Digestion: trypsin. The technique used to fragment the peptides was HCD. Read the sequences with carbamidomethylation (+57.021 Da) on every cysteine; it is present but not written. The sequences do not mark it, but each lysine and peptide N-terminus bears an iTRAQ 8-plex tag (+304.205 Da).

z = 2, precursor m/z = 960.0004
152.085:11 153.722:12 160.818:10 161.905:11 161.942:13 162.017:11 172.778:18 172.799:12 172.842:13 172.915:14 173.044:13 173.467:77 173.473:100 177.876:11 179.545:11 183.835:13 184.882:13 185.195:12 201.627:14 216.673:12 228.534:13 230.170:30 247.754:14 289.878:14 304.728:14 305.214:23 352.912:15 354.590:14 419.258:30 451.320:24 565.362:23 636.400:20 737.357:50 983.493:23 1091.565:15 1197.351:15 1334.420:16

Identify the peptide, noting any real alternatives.
NTGCVFANDANK
Assignment confidence: 99%

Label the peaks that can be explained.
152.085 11 ?
153.722 12 ?
160.818 10 ?
161.905 11 ?
161.942 13 ?
162.017 11 ?
172.778 18 ?
172.799 12 ?
172.842 13 ?
172.915 14 ?
173.044 13 ?
173.467 77 ?
173.473 100 ?
177.876 11 ?
179.545 11 ?
183.835 13 ?
184.882 13 ?
185.195 12 ?
201.627 14 ?
216.673 12 ?
228.534 13 ?
230.170 30 ?
247.754 14 ?
289.878 14 ?
304.728 14 ?
305.214 23 whole tag
352.912 15 ?
354.590 14 ?
419.258 30 b1
451.320 24 y1
565.362 23 y2
636.400 20 y3
737.357 50 b4
983.493 23 b6
1091.565 15 ?
1197.351 15 ?
1334.420 16 ?

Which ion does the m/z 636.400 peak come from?
The ion at m/z 636.400 is y3, corresponding to the last 3 residues (ANK), charge 1+.

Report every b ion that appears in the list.
b1, b4 and b6.